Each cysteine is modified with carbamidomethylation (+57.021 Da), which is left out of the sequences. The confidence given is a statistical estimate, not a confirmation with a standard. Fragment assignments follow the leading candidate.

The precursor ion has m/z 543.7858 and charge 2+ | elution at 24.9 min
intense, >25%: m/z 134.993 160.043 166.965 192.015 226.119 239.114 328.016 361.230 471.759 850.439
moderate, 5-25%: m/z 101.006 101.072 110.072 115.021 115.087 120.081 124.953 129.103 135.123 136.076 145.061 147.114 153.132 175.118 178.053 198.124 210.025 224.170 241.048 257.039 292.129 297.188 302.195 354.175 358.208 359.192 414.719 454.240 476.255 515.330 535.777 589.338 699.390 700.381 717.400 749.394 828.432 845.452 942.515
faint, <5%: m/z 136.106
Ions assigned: 101.072 (imm. Q), 110.072 (imm. H), 135.123 (y1-H2O), 136.106 (y1-NH3), 145.061 (b2), 153.132 (y1), 224.170 (y2), 354.175 (internal-PQQ), 361.230 (y3), 414.719 (y7-NH3++), 471.759 (y8++), 476.255 (y4), 589.338 (y5), 699.390 (y6-H2O), 700.381 (y6-NH3), 717.400 (y6), 828.432 (y7-NH3), 845.452 (y7), 942.515 (y8)
Sequences that fit:
- GSPQQIDHAK[+6.0201]: secure
Calculated monoisotopic mass: 1085.5561 Da
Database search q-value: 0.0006
Observed mass: 1085.557 Da

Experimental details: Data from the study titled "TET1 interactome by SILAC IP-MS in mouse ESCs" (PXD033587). This one is from Mus musculus. Experimental condition: material: embryonic stem cells; silac mix: Tet1 FLAG IP (light) vs empty vector IP (heavy). Protease: trypsin. Spectra from LTQ Orbitrap Velos, fragmentation method HCD.